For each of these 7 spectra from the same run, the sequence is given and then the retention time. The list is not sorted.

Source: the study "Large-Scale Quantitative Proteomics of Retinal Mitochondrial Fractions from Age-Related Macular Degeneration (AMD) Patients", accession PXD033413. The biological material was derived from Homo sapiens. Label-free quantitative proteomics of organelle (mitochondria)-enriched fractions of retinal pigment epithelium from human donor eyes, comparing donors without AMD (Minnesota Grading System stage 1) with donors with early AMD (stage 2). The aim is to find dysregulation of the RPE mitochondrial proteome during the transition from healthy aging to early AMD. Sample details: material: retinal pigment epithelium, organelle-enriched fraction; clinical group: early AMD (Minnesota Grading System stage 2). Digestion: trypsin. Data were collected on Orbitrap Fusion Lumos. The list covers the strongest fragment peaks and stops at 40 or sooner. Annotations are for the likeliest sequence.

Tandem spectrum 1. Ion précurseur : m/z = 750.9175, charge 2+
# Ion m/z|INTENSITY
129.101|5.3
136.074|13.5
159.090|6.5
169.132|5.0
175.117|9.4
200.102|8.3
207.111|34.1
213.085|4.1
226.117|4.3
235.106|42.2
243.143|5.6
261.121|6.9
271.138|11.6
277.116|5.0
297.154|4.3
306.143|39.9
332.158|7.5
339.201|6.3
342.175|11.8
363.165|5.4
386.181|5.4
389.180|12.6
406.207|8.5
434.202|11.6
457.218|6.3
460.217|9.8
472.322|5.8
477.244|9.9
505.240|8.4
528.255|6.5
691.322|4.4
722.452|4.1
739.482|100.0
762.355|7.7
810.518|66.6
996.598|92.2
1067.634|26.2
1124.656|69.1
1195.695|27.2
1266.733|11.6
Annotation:
  136.074 Y immonium
  159.090 W immonium
  175.117 y1
  200.102 internal-AAG
  207.111 a2
  235.106 b2
  271.138 internal-AAGA
  306.143 b3
  339.201 internal-APAV
  363.165 internal-YAAG
  386.181 internal-AGAW
  406.207 a5
  434.202 b5
  472.322 y4
  477.244 a6
  505.240 b6
  691.322 b7
  722.452 y7-NH3
  739.482 y7
  762.355 b8
  810.518 y8
  996.598 y9
  1067.634 y10
  1124.656 y11
  1195.695 y12
  1266.733 y13
Candidate: AYAAGAWAPAVALLR
Match probability: 99%
Other candidates: none found
RT: 123.9 min

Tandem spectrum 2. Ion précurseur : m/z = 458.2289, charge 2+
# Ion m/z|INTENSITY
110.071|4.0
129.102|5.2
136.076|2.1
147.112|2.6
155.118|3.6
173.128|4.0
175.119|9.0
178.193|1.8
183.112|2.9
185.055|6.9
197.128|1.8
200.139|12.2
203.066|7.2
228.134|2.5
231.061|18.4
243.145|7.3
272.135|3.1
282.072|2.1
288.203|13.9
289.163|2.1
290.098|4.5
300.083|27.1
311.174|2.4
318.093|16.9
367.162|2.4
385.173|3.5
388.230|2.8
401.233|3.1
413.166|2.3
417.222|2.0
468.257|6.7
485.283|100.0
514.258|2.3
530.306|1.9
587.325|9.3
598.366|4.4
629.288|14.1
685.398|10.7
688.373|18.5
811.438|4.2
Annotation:
  175.119 y1
  197.128 internal-PV
  203.066 a2
  231.061 b2
  243.145 y4(2+)
  272.135 y2-NH3
  289.163 y2
  290.098 a3
  300.083 b3-H2O
  311.174 internal-PVN
  318.093 b3
  388.230 y3
  413.166 b4-H2O
  468.257 y4-NH3
  485.283 y4
  598.366 y5
  685.398 y6
Candidate: DDSIPVNR
Match probability: 99%
Other candidates: none found
RT: 27.8 min

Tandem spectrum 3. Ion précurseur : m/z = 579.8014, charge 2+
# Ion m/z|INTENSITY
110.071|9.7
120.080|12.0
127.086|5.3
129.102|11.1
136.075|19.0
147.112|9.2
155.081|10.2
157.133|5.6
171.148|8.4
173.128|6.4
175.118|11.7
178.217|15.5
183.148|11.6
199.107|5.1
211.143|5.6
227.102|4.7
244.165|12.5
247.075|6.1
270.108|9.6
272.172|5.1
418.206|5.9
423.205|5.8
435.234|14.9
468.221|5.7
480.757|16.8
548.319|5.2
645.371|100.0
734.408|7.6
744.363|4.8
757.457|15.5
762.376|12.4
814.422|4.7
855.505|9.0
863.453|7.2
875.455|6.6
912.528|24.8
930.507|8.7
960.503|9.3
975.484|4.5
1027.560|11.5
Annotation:
  127.086 internal-GP-CO
  136.075 Y immonium
  155.081 internal-GP
  175.118 y1
  183.148 internal-PL-CO
  211.143 internal-PL
  247.075 b2
  270.108 internal-DGP
  418.206 y3-NH3
  435.234 y3
  548.319 y4
  645.371 y5
  855.505 y7
  912.528 y8
  1027.560 y9
Candidate: MDGPLPLPYR
Match probability: 99%
Other candidates: none found
RT: 83.5 min

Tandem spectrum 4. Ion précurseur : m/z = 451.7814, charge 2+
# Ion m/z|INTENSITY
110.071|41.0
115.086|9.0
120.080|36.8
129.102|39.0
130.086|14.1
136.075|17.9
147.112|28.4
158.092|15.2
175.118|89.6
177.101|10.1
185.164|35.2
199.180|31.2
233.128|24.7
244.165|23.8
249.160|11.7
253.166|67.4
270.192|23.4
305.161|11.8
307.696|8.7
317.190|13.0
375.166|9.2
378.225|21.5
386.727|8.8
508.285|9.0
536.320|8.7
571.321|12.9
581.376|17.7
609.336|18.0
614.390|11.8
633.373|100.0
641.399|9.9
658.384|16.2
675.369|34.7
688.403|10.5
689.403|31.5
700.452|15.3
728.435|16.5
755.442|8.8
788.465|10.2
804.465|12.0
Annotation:
  120.080 F immonium
  158.092 y1-NH3
  175.118 y1
  253.166 b2-NH3
  270.192 b2
  305.161 y2-NH3
  317.190 y5(2+)
  386.727 y6-NH3(2+)
  536.320 y4
  581.376 b5
  633.373 y5
  700.452 a6
  728.435 b6
Candidate: LRPTLFR
Match probability: 95%
Other candidates: none found
RT: 39.2 min

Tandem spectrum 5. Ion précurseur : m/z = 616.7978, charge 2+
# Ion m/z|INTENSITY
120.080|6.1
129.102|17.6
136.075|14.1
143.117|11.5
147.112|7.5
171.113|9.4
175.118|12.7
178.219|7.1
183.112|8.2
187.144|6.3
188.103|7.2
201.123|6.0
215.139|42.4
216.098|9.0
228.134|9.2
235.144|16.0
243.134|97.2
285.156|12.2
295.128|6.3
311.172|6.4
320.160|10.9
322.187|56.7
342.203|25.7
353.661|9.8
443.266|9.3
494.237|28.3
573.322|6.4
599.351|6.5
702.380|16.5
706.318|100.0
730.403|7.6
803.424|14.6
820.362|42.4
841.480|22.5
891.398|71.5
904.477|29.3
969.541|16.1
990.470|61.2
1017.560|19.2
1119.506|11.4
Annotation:
  120.080 F immonium
  143.117 internal-VA-CO
  171.113 internal-VA
  175.118 y1
  215.139 a2
  243.134 b2
  285.156 internal-VAN
  322.187 y2
  342.203 b3
  353.661 y6(2+)
  494.237 y4
  706.318 y6
  820.362 y7
  891.398 y8
  990.470 y9
  1119.506 y10
Candidate: IEVANPDGDFR
Match probability: 99%
Other candidates: none found
Probably co-isolated: NTLTTGVEEIR (2+, m/z 616.83): b2 216.098, y6 702.380, y7 803.424, y8 904.477, y9 1017.560
RT: 48.7 min

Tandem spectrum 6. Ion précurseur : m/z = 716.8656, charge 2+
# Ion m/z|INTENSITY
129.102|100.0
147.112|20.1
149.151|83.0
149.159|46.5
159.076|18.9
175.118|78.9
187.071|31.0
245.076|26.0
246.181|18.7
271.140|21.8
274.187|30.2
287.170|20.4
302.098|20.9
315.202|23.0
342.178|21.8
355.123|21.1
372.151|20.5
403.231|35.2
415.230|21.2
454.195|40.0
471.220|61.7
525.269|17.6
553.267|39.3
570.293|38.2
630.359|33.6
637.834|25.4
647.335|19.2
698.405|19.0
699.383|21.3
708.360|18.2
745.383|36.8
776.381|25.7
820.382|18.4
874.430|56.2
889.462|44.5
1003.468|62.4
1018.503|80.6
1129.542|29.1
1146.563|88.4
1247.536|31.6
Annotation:
  159.076 b2
  175.118 y1
  287.170 b3
  415.230 b4
  637.834 y10(2+)
  647.335 y5
  708.360 precursor-NH3(2+)
  776.381 y6
  889.462 y7
  1018.503 y8
  1129.542 y9-NH3
  1146.563 y9
Candidate: ASKQELETELER
Match probability: 99%
Other candidates: none found
RT: 31.9 min

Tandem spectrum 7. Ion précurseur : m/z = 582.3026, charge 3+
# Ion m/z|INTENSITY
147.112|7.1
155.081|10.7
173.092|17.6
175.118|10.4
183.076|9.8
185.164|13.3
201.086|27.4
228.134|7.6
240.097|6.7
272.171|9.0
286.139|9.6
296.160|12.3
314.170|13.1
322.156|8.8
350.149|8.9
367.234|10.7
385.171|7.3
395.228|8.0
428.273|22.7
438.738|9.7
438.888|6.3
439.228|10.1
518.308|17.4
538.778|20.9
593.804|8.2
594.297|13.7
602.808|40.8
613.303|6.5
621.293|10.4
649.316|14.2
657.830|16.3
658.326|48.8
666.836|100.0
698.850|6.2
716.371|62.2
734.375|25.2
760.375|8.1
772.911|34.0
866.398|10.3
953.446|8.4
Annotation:
  173.092 a2
  175.118 y1
  183.076 b2-H2O
  201.086 b2
  228.134 internal-VQ
  272.171 y2
  296.160 b3-H2O
  314.170 b3
  395.228 b4-H2O
  428.273 y3
  438.738 y7(2+)
  538.778 y9(2+)
  593.804 y10-H2O(2+)
  594.297 y10-NH3(2+)
  602.808 y10(2+)
  613.303 y5-NH3
  657.830 y11-H2O(2+)
  658.326 y11-NH3(2+)
  666.836 y11(2+)
  716.371 y12(2+)
  760.375 y6-NH3
  772.911 y13(2+)
Candidate: EALVQQAEVFSDRPR
Match probability: 99%
Other candidates: none found
RT: 58.6 min